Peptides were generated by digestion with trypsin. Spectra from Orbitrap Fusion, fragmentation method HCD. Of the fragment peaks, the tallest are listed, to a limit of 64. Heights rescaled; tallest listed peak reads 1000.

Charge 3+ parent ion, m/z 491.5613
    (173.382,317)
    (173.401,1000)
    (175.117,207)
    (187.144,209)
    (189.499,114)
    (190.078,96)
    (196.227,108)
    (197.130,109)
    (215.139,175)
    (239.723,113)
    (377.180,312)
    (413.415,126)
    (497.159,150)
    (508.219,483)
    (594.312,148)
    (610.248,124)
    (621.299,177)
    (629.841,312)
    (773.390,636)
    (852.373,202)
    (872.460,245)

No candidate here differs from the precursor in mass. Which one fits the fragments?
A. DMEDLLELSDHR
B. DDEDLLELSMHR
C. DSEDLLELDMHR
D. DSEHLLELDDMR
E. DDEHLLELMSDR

Option E. Matched fragment ions of the b and y series: 1 for A, 1 for B, 1 for C, 1 for D and 7 for E.

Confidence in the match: 0.99
Assignments:
  175.117 y(1)
  377.180 y(3)
  497.159 b(4)
  508.219 y(4)
  610.248 b(5)
  621.299 y(5)
  852.373 b(7)